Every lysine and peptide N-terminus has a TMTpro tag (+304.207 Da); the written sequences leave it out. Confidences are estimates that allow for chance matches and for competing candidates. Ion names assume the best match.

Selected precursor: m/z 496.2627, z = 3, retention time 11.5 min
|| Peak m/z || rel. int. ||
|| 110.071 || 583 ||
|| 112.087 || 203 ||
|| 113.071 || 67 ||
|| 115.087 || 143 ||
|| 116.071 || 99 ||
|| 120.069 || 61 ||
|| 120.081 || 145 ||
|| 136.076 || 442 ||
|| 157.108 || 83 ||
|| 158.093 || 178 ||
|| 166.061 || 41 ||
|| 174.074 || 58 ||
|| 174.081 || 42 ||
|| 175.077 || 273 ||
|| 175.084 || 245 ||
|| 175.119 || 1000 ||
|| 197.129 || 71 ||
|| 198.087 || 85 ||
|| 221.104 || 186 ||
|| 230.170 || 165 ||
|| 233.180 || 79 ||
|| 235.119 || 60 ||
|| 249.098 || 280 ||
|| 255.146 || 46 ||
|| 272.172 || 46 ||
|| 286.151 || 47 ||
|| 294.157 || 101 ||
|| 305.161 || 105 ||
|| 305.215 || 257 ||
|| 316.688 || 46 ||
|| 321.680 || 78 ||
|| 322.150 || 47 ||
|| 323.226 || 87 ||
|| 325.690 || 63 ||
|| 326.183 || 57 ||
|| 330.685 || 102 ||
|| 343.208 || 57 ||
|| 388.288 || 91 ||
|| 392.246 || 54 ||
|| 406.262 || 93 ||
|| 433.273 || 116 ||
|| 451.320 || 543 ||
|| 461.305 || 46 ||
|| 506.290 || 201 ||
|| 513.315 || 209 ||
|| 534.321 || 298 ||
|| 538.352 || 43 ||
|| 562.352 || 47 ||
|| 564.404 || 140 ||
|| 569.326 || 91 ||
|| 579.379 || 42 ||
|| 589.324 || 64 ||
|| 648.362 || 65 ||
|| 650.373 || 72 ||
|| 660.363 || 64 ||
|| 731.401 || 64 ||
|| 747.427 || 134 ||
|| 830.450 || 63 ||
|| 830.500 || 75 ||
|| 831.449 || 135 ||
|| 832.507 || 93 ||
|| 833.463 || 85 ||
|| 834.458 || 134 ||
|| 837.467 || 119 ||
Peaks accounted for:
- 110.071: H immonium
- 112.087: R-NH3 immonium
- 157.108: y1-H2O
- 158.093: y1-NH3
- 175.119: y1
- 305.215: whole tag
- 322.150: internal SPH
- 325.690: y6(2+)
- 326.183: y3-NH3
- 343.208: y3
- 392.246: b1
- 506.290: b2
- 513.315: y5
- 589.324: b3-CH4SO
- 650.373: y6
- 747.427: y7
- 834.458: y8
Candidates:
* SNM[Oxidation]SPHGLPAR	near certain
Modifications: oxidation on M3
Chemical formula: C56[13C]7H104N18[15N]2O19S
Theoretical neutral mass: 1485.7683 Da
Error: -1.4 ppm
Intensity explained: 38%
From protein: Metastasis-associated protein MTA1 (MTA1, Q13330)
Precursor neutral mass: 1485.766 Da

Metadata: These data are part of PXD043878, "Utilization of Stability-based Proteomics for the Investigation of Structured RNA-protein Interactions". The analysed material came from Homo sapiens. Sample conditions: strain: LNCaP; material: nuclear lysate. Digestion enzyme: trypsin. Instrument: Orbitrap Exploris 480; fragmentation: HCD.